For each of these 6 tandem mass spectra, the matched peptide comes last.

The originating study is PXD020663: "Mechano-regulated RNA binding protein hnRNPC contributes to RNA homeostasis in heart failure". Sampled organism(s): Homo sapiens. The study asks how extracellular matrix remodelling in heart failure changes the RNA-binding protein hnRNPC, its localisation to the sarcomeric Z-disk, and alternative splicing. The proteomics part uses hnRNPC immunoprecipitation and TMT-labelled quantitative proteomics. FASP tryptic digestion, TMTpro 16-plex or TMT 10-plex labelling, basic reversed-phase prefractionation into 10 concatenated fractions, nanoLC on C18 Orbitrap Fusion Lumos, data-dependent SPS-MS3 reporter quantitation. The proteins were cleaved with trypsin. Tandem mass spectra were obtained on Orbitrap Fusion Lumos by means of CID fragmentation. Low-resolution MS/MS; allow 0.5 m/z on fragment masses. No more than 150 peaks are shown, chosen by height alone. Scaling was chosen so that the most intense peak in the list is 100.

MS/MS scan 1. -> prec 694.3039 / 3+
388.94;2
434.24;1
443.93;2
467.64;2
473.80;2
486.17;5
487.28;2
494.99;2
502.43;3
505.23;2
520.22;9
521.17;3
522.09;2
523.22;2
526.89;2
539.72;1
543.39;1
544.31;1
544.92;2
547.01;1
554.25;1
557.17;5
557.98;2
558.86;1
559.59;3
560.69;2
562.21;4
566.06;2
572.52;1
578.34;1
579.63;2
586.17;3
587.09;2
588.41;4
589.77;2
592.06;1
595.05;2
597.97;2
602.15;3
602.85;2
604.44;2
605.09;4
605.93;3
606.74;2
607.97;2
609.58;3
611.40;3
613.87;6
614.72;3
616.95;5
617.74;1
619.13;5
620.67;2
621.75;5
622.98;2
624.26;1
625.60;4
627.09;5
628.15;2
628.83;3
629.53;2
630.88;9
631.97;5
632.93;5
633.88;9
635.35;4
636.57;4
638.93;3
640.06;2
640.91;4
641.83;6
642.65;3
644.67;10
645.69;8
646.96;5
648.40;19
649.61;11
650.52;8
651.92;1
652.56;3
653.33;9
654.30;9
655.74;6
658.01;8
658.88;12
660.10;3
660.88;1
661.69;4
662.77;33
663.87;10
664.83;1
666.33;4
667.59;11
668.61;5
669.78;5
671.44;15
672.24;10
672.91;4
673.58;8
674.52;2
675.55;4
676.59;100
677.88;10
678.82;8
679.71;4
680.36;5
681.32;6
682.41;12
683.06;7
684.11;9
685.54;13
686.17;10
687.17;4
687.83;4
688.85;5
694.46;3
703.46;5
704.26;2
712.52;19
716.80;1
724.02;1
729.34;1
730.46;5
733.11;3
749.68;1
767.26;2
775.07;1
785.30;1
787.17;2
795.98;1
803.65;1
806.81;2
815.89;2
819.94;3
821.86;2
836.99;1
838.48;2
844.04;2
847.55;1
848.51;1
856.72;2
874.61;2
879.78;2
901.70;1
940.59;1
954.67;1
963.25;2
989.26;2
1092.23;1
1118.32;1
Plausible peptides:
1) (+304.21)-SQPSSGDEDSDDASSHR (probable, 90%)
Peak identities:
520.22,b2
521.17,b2 isotope

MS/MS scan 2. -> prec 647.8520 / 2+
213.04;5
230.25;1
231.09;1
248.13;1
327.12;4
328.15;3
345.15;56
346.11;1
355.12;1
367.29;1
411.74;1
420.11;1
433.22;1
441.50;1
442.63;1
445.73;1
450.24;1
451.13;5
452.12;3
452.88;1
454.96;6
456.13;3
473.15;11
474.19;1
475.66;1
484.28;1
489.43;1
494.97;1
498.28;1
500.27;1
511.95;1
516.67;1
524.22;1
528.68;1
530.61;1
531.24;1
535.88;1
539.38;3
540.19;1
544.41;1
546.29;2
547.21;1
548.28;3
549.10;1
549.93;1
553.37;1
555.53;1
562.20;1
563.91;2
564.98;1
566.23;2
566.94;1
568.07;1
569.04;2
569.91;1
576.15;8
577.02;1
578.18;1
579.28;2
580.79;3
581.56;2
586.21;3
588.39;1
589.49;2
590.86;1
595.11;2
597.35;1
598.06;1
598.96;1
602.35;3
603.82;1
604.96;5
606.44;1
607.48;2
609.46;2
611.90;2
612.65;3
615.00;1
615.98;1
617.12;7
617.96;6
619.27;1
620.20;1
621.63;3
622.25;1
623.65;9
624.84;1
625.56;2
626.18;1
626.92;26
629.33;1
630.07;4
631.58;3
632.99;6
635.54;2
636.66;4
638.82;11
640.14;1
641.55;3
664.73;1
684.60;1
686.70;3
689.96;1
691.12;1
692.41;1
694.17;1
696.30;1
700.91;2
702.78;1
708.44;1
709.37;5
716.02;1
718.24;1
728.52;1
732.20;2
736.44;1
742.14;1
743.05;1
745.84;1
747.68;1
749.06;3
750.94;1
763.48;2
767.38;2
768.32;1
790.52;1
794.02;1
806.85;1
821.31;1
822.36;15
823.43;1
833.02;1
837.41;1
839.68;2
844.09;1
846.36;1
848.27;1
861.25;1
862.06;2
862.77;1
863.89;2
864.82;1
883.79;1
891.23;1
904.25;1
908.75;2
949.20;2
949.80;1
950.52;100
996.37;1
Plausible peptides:
1) (+304.21)-QIYIQPDN (secure, 99%)
Peak identities:
327.12,y3-H2O
345.15,y3
473.15,y4
474.19,y4 isotope
546.29,b2
586.21,y5
638.82,precursor-H2O 2+
709.37,b3
732.20,y6-NH3
822.36,b4
823.43,b4 isotope
950.52,b5

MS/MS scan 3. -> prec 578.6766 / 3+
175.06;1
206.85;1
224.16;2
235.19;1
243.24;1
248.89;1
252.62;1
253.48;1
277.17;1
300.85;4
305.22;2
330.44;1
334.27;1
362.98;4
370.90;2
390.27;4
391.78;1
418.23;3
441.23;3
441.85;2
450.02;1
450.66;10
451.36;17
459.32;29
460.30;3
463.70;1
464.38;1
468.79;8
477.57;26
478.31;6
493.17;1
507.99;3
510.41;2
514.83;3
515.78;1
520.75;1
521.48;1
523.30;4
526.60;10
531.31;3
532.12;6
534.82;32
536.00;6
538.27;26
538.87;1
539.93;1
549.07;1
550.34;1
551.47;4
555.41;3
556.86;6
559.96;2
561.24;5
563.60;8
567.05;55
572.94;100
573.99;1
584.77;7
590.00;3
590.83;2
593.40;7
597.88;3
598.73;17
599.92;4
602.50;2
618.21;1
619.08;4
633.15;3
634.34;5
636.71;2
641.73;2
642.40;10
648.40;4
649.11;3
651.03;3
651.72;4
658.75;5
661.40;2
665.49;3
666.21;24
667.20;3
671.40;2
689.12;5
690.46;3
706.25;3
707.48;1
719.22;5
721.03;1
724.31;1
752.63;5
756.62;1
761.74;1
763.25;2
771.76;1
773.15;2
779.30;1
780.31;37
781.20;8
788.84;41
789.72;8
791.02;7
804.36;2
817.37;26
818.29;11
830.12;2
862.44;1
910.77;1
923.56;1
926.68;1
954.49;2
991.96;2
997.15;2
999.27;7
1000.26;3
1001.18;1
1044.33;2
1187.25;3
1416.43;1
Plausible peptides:
1) (+304.21)-LISAQHNQSK(+304.21) (secure, 99%)
Peak identities:
390.27,a1
418.23,b1
450.66,y5-NH3 2+ or y5-H2O 2+
451.36,y1
459.32,y5 2+
477.57,b6 2+
523.30,y6 2+
531.31,b2
534.82,b7 2+
538.27,y2
572.94,precursor-H2O 3+
598.73,b8 2+
642.40,b9 2+
658.75,y9 2+
666.21,y3
667.20,y3 isotope
780.31,y4
781.20,y4 isotope
817.37,b5
818.29,b5 isotope

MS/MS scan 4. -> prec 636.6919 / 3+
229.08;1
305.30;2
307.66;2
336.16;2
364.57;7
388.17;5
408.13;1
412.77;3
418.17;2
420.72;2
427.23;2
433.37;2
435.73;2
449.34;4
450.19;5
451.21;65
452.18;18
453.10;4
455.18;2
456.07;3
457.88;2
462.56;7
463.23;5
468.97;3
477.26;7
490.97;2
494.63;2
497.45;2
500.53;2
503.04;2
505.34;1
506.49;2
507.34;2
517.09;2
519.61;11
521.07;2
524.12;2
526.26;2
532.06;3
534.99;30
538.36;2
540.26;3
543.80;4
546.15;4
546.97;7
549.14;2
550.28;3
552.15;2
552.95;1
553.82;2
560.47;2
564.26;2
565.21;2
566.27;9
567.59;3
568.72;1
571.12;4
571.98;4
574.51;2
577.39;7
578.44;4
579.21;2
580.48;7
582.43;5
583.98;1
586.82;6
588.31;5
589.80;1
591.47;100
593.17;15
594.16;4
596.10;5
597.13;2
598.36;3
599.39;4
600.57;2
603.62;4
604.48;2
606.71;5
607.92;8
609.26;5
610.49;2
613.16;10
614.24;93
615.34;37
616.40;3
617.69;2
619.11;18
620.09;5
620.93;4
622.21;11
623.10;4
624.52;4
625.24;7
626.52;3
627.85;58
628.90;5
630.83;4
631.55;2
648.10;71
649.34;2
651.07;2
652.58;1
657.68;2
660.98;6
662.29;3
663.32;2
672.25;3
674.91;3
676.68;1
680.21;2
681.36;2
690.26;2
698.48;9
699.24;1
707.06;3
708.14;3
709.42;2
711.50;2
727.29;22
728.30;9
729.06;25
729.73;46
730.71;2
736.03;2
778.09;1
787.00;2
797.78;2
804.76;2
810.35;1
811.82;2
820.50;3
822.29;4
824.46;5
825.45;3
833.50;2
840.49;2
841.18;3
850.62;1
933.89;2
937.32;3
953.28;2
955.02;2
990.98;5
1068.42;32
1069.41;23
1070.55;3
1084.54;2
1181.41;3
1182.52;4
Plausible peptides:
1) (+304.21)-IQDYEDILYK(+304.21) (secure, 99%)
Peak identities:
418.17,b1
451.21,y1
452.18,y1 isotope
534.99,b6 2+
591.47,b7 2+
614.24,y2
615.34,y2 isotope
648.10,b8 2+
727.29,y3
728.30,y3 isotope
729.73,b9 2+
824.46,b4
1068.42,b6
1069.41,b6 isotope
1084.54,y6
1181.41,b7

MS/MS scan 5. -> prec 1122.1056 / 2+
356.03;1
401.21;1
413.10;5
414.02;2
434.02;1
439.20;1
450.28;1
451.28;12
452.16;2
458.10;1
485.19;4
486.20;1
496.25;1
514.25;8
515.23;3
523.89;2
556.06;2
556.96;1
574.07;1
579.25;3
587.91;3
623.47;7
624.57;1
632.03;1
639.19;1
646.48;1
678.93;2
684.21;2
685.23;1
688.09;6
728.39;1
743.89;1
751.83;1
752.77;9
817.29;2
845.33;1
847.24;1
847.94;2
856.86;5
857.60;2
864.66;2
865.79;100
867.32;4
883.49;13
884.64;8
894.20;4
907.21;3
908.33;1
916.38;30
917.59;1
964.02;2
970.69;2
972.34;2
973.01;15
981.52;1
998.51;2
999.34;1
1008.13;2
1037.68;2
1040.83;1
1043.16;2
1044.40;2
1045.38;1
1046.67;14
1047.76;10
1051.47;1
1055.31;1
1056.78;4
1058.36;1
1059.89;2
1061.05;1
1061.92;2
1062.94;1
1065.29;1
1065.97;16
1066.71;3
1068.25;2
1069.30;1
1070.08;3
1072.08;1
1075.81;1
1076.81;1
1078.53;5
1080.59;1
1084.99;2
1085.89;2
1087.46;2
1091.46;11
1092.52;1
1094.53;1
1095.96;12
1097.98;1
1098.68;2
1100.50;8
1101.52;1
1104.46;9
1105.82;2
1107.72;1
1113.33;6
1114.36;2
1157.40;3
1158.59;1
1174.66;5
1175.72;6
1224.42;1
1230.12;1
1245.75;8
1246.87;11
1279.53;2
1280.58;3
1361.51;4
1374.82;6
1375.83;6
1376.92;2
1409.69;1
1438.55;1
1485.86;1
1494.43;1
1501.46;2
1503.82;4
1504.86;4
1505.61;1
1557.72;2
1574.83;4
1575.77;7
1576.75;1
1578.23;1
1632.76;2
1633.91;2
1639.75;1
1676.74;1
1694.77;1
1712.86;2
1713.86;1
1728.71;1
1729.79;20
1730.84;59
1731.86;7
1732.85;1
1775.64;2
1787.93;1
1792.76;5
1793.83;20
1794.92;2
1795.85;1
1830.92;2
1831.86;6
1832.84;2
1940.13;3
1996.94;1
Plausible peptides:
1) (+42.01)-AGELTPEEEAQYK(+304.21)K(+304.21) (secure, 99%)
Peak identities:
413.10,b4
414.02,b4 isotope
451.28,y1
452.16,y1 isotope
514.25,b5
515.23,b5 isotope
752.77,y7 2+
865.79,y9 2+
883.49,y2
884.64,y2 isotope
916.38,y10 2+
973.01,y11 2+
1046.67,y3
1047.76,y3 isotope
1065.97,y13 2+
1174.66,y4
1245.75,y5
1374.82,y6
1375.83,y6 isotope
1503.82,y7
1504.86,y7 isotope
1712.86,y9-NH3
1713.86,y9-NH3 isotope
1729.79,y9
1792.76,b13
1830.92,y10

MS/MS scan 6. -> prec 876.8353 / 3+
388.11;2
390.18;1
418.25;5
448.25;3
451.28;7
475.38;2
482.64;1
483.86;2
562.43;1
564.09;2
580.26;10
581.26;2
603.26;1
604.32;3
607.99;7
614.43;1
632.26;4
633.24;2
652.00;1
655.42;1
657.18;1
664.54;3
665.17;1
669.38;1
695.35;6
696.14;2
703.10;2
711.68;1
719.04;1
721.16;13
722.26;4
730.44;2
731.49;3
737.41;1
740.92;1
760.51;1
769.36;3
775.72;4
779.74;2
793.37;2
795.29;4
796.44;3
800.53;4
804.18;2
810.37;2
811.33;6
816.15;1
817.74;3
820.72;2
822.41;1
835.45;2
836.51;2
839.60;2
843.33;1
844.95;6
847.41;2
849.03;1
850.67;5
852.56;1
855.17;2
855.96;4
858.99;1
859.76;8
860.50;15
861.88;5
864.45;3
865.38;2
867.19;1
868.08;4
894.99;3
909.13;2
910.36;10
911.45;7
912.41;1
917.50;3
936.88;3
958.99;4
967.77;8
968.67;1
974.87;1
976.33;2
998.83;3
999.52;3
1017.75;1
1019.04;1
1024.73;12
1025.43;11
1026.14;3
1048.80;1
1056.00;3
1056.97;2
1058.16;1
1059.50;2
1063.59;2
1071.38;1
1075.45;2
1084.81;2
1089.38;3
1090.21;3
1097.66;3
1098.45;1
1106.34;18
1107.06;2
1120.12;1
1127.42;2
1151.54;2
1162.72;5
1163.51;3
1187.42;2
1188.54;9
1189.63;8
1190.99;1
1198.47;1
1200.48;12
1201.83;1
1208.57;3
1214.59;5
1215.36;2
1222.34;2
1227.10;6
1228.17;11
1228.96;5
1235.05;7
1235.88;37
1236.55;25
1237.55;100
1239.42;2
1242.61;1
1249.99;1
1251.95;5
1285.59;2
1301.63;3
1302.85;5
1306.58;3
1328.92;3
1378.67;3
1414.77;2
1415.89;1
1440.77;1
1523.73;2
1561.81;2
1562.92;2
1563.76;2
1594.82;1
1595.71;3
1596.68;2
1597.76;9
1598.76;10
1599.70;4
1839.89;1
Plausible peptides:
1) (+304.21)-ITLYDYDLLSK(+304.21)DEK(+304.21) (secure, 99%)
Peak identities:
418.25,b1
451.28,y1
580.26,y2
581.26,y2 isotope
604.32,a3
695.35,y3
721.16,y7 2+
859.76,y9 2+
910.36,b5
911.45,b5 isotope
917.50,y10 2+
1024.73,b12 2+
1106.34,y13 2+
1188.54,b7
1189.63,b7 isotope
1214.59,y5
1301.63,b8